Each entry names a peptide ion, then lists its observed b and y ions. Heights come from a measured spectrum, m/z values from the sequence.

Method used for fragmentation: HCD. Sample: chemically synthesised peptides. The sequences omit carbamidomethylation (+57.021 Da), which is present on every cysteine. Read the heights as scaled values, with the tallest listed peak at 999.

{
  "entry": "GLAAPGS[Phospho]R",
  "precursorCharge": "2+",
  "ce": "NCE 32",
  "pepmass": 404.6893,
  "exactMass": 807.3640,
  "mz": [171.113, 175.119, 242.150, 248.599, 313.187, 496.192, 567.229, 638.266],
  "intensity": [999, 330, 859, 500, 40, 280, 70, 120],
  "ann": ["b2", "y1", "b3", "y4++", "b4", "y4", "y5", "y6"]
}

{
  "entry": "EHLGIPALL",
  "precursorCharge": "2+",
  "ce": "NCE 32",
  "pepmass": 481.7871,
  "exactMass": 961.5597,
  "mz": [132.102, 245.186, 267.109, 324.179, 359.698, 380.193, 413.276, 437.214, 550.298, 647.351, 718.388, 831.472],
  "intensity": [529, 260, 200, 150, 40, 190, 90, 340, 999, 60, 799, 120],
  "ann": ["y1", "y2", "b2", "b6++", "b7++", "b3", "y4", "b4", "b5", "b6", "b7", "b8"]
}

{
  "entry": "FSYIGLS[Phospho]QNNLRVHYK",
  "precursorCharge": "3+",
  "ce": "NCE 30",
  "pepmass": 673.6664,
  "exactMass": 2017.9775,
  "mz": [147.113, 235.108, 310.176, 398.171, 447.235, 511.255, 546.303, 586.320, 669.819, 754.872, 811.414, 892.946, 936.462, 936.943],
  "intensity": [110, 470, 170, 360, 120, 70, 50, 140, 170, 999, 500, 380, 320, 280],
  "ann": ["y1", "b2", "y2", "b3", "y3", "b4", "y4", "y9++", "y10++", "y12++", "y13++", "y14++", "y15++", "b15++"]
}

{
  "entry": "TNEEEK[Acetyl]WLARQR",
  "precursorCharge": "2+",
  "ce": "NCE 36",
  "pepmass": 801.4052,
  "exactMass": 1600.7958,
  "mz": [175.119, 216.098, 303.178, 345.140, 474.183, 500.296, 530.316, 564.817, 629.339, 643.400, 693.860, 829.479],
  "intensity": [999, 799, 370, 430, 200, 609, 130, 579, 939, 120, 170, 120],
  "ann": ["y1", "b2", "y2", "b3", "b4", "y7++", "y4", "y8++", "y9++", "y5", "y10++", "y6"]
}

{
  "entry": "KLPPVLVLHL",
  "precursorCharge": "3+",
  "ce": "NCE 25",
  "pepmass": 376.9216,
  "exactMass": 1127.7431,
  "mz": [132.102, 218.650, 241.160, 242.186, 269.161, 297.702, 324.726, 339.239, 382.245, 436.292, 444.289, 481.313, 535.360, 594.397, 648.444, 693.466],
  "intensity": [40, 40, 90, 50, 649, 160, 10, 509, 509, 749, 30, 819, 859, 999, 170, 50],
  "ann": ["y1", "b4++", "y4++", "b2", "y2", "y5++", "b6++", "b3", "y3", "b4", "y8++", "y4", "b5", "y5", "b6", "y6"]
}

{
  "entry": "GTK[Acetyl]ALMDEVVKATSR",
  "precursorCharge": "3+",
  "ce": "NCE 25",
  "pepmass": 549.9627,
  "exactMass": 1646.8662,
  "mz": [159.076, 281.669, 329.182, 331.203, 400.219, 434.236, 445.259, 502.772, 513.303, 562.331, 568.292, 624.834, 660.353, 661.399, 745.406, 760.468, 1004.537, 1135.578],
  "intensity": [50, 10, 100, 10, 70, 30, 40, 70, 20, 30, 270, 549, 999, 30, 380, 20, 10, 10],
  "ann": ["b2", "y5++", "b3", "y6++", "b4", "y4", "y8++", "y9++", "b5", "y5", "y10++", "y11++", "y12++", "y6", "y13++", "y7", "y9", "y10"]
}

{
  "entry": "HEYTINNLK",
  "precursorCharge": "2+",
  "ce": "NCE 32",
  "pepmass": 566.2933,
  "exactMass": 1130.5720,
  "mz": [147.113, 260.197, 267.109, 488.283, 644.304, 702.414, 758.347, 865.478, 872.390, 994.520],
  "intensity": [320, 220, 999, 200, 180, 260, 400, 909, 639, 819],
  "ann": ["y1", "y2", "b2", "y4", "b5", "y6", "b6", "y7", "b7", "y8"]
}

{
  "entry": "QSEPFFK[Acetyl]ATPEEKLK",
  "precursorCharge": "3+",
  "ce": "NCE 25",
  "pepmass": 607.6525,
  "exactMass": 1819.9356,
  "mz": [147.113, 216.098, 260.197, 345.140, 372.219, 388.292, 422.742, 453.721, 458.261, 489.240, 517.334, 543.314, 589.262, 616.848, 646.377, 690.382, 736.330, 738.909, 743.430, 803.430, 844.477, 846.946, 906.436, 915.515, 977.473, 1085.620],
  "intensity": [80, 110, 50, 90, 390, 60, 160, 100, 70, 30, 70, 180, 40, 260, 50, 150, 210, 999, 939, 70, 280, 50, 20, 360, 20, 70],
  "ann": ["y1", "b2", "y2", "b3", "y6++", "y3", "y7++", "b7++", "y8++", "b8++", "y4", "y9++", "b5", "y10++", "y5", "y11++", "b6", "y12++", "y6", "y13++", "y7", "y14++", "b7", "y8", "b8", "y9"]
}

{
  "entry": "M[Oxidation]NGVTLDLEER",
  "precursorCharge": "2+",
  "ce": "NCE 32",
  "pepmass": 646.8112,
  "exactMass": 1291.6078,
  "mz": [175.119, 262.086, 304.162, 319.107, 418.175, 433.204, 519.223, 546.288, 661.315, 774.399, 875.447, 974.515, 1031.537, 1145.580],
  "intensity": [130, 490, 220, 330, 100, 90, 20, 340, 390, 320, 999, 170, 320, 80],
  "ann": ["y1", "b2", "y2", "b3", "b4", "y3", "b5", "y4", "y5", "y6", "y7", "y8", "y9", "y10"]
}

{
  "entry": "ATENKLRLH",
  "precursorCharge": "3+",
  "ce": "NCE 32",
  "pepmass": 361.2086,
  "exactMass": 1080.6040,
  "mz": [156.077, 173.092, 213.135, 269.161, 333.724, 390.746, 425.262, 455.267, 505.791, 538.346, 666.441, 780.484, 909.526],
  "intensity": [999, 130, 120, 160, 110, 280, 370, 110, 170, 929, 420, 470, 30],
  "ann": ["y1", "b2", "y3++", "y2", "y5++", "y6++", "y3", "y7++", "y8++", "y4", "y5", "y6", "y7"]
}

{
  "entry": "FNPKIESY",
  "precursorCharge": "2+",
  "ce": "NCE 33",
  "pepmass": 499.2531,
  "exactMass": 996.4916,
  "mz": [182.081, 262.119, 269.113, 368.697, 511.240, 639.335, 729.393, 736.388, 816.425],
  "intensity": [759, 350, 310, 150, 60, 140, 60, 999, 40],
  "ann": ["y1", "b2", "y2", "y6++", "y4", "y5", "b6", "y6", "b7"]
}

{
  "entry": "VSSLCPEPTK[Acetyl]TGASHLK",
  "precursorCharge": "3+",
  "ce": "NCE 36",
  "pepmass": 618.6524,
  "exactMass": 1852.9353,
  "mz": [147.113, 187.108, 260.197, 306.677, 387.224, 397.256, 484.288, 492.777, 541.304, 555.325, 612.346, 654.351, 713.394, 734.367, 773.350, 883.500, 984.547, 1081.600, 1210.643, 1307.695],
  "intensity": [210, 210, 160, 30, 40, 170, 220, 40, 879, 50, 529, 240, 779, 200, 40, 290, 210, 999, 60, 460],
  "ann": ["y1", "b2", "y2", "y6++", "b4", "y3", "y4", "y9++", "y10++", "y5", "y6", "y12++", "y7", "y13++", "b7", "y8", "y9", "y10", "y11", "y12"]
}

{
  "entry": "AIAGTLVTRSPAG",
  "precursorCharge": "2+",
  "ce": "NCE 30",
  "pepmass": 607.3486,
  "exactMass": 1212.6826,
  "mz": [147.076, 185.128, 244.129, 256.166, 313.187, 331.161, 414.235, 487.262, 588.310, 687.378, 800.462, 901.510, 958.532, 970.568, 1029.569],
  "intensity": [50, 759, 220, 170, 100, 60, 180, 200, 719, 999, 649, 410, 599, 150, 819],
  "ann": ["y2", "b2", "y3", "b3", "b4", "y4", "b5", "y5", "y6", "y7", "y8", "y9", "y10", "b10", "y11"]
}